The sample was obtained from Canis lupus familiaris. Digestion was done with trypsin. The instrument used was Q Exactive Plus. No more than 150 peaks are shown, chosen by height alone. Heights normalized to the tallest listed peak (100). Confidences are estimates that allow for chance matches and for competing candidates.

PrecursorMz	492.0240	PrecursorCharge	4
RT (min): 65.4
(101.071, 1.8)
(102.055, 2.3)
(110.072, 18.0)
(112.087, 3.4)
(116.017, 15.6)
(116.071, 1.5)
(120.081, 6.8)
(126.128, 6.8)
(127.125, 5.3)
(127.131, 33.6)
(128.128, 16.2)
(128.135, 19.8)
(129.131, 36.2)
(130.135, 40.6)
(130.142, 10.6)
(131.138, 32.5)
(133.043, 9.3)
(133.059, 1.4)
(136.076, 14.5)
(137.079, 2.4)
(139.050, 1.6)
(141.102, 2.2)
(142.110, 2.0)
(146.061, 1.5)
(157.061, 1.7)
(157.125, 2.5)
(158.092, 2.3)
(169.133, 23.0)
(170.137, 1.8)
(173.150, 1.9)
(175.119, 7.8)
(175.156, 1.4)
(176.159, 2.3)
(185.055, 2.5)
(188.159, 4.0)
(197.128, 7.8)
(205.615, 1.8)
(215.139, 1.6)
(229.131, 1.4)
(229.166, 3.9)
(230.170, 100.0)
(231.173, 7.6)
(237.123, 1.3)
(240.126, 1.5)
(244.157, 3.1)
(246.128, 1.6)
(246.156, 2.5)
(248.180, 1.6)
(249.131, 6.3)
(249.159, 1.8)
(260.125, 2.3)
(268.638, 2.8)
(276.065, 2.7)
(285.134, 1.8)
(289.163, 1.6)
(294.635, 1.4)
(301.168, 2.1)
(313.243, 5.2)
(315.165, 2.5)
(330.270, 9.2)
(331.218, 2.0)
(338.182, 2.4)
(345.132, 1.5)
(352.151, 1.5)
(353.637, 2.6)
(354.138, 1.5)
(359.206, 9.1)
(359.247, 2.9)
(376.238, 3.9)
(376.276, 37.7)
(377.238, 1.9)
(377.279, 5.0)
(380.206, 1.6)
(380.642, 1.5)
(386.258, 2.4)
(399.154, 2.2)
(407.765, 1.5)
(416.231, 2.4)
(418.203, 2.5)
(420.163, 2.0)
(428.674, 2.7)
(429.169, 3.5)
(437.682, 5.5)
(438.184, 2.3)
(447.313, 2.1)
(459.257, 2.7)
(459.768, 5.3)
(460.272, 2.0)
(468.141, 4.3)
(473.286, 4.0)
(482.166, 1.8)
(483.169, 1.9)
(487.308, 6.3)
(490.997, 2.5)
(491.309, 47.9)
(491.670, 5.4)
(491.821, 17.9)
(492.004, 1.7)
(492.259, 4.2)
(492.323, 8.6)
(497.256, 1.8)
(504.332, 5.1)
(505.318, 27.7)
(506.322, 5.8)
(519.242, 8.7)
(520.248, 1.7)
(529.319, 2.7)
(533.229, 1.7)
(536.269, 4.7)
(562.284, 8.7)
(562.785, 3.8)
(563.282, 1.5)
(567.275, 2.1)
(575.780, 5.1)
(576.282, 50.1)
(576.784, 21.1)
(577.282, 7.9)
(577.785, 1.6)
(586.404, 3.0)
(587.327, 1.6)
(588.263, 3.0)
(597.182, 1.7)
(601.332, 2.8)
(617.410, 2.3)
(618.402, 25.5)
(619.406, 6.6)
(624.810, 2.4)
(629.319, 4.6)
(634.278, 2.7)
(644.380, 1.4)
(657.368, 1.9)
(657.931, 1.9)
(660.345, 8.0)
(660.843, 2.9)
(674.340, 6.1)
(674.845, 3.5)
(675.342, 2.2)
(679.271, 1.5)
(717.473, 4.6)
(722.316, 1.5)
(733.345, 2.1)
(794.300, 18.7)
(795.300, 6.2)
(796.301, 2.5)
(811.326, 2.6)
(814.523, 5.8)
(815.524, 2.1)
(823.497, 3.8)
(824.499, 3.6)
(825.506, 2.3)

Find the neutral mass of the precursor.
With 1.00728 as the proton mass, (m/z − 1.00728) × 4 = 1964.067 Da.

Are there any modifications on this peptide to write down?
Yes, the peptide is modified: a TMT 6/10/11-plex tag on the N-terminus, carbamidomethylation on C2, carbamidomethylation on C3, a TMT 6/10/11-plex tag on K5 and a TMT 6/10/11-plex tag on K10.

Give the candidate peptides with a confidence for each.
1) [+229.1629]-EC[+57.0215]C[+57.0215]DK[+229.1629]PVLEK[+229.1629]	99%

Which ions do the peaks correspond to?
ion	m/z
imm(E)	102.06
reporter ion	126.13
reporter ion	127.13
reporter ion	127.13
reporter ion	128.13
reporter ion	128.14
reporter ion	129.13
reporter ion	130.14
reporter ion	130.14
reporter ion	131.14
imm(C(cam))	133.04
whole tag	230.17
whole tag M+1	231.17
y2-H2O++	244.16
a1	331.22
y1-NH3	359.25
y1	376.28
y1 M+1	377.28
y5++	407.77
y2-H2O	487.31
y2	505.32
y2 M+1	506.32
b2	519.24
b2 M+1	520.25
b5-H2O++	567.28
b5++	576.28
b5++ M+1	576.78
b5++ M+2	577.28
b5++ M+3	577.79
y3	618.40
y3 M+1	619.41
b6++	624.81
b7++	674.34
b7++ M+1	674.85
b7++ M+2	675.34
b3	679.27
y4	717.47
b4	794.30
b4 M+1	795.30
b4 M+2	796.30
y5	814.52
y5 M+1	815.52

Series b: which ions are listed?
b2, b3, b4, b5, b6 and b7.

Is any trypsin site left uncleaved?
There are none.

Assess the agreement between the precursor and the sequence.
Calc. m/z 492.0243, error -0.5 ppm.

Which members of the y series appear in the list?
y1, y2, y3, y4 and y5.